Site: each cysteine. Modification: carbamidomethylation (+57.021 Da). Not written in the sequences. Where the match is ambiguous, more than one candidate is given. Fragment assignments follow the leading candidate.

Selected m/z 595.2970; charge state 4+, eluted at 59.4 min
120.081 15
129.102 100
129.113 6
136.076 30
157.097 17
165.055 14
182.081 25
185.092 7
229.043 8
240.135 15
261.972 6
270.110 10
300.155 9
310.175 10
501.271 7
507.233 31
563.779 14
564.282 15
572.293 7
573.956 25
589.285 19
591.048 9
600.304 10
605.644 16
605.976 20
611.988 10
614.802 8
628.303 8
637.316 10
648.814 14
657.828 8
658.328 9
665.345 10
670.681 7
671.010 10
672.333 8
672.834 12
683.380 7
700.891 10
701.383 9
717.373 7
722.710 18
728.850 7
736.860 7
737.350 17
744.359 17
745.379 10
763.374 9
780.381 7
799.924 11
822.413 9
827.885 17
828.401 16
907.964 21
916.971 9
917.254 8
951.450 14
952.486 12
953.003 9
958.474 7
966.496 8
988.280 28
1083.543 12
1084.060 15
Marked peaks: 129.11 Imm-R | 136.08 Imm-Y | 182.08 y(1) | 270.11 internal-PGD | 300.16 b(9)(3+) | 501.27 b(4) | 507.23 b(10)(2+) | 563.78 b(11)(2+) | 564.28 b(11)(2+) M+1 | 591.05 precursor-NH3(4+) | 648.81 b(13)-H2O(2+) | 657.83 b(13)(2+) | 658.33 b(13)(2+) M+1 | 744.36 b(7) | 822.41 y(6) | 951.45 y(7)
First choice: KRESDGAPGDLTSLENERQIY
Confidence: 90%
Other candidates: n/a
PTMs: none
Elemental formula: C99H160N30O38
Monoisotopic mass: 2377.1510 Da
Mass error: +3.3 ppm
Matched intensity: 26%
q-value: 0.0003
Neutral mass: 2377.159 Da

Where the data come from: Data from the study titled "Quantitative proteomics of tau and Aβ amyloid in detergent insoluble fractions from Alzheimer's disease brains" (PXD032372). Taxon: Homo sapiens. Conditions of this sample: material: frontal cortex; clinical group: Alzheimer's disease. The enzyme used for digestion was Lys-N. Instrument: Orbitrap Eclipse (fragmentation by HCD).